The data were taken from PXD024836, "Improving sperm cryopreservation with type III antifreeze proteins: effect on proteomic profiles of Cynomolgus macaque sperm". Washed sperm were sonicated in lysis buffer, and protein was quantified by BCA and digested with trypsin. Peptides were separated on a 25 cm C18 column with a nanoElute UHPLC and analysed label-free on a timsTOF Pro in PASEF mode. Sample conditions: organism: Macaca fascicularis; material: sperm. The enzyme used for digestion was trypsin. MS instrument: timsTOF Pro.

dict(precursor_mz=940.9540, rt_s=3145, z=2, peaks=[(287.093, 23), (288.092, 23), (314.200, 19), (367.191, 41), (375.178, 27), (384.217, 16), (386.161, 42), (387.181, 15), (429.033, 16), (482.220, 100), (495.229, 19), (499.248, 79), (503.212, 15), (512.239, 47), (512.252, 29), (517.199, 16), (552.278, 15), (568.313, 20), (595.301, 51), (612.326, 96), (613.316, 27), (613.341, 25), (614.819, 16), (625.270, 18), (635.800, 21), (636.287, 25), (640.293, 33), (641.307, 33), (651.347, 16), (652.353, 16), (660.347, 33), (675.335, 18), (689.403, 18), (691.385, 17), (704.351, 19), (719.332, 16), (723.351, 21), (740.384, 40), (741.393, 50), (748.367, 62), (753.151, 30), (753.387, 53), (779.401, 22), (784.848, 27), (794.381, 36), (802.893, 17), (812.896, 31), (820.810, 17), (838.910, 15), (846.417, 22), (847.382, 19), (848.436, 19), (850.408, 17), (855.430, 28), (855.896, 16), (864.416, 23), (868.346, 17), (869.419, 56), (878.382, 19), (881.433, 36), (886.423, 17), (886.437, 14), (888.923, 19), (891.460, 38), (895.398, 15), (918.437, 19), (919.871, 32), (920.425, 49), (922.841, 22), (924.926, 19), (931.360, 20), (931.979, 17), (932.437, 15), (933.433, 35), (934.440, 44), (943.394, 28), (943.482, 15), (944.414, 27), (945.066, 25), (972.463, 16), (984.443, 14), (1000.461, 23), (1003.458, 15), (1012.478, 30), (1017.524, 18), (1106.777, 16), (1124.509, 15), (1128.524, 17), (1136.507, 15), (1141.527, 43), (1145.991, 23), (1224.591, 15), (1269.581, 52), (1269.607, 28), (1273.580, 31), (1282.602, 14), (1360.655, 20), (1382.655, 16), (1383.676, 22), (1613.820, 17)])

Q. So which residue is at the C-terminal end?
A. The residue is serine (S).

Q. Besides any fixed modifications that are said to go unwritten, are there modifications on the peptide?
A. None to report.

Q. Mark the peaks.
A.
375.18: y4+
512.25: y5+ +H
640.29: y6+ +Q
753.39: y7+ +I
881.43: y8+ +Q
1012.48: y9+ +M
1141.53: y10+ +E
1269.58: y11+ +Q
1382.66: y12+ +L
748.37: y13++ +L
287.09: b3+ +DGN
386.16: b4+ +V
499.25: b5+ +L
612.33: b6+ +L
740.38: b7+ +Q
869.42: b8+ +E
1000.46: b9+ +M
1128.52: b10+ +Q
864.42: y8-NH3+
1124.51: y10-NH3+
846.42: y15-NH3++
482.22: b5-NH3+
595.30: b6-NH3+
723.35: b7-NH3+
1224.59: b11-NH3+
972.46: a9+
932.44: parent-NH3++
384.22: int(GNVL)
517.20: int(QEMQ)

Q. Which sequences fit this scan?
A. DGNVLLQEMQIQHPTAS
Reliability: almost certain, 99%
Also possible: -

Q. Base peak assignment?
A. It is b5-NH3+ at m/z 482.220: the first 5 residues (DGNVL), charge 1+ after loss of ammonia.

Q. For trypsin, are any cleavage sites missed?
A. Missed cleavages: none.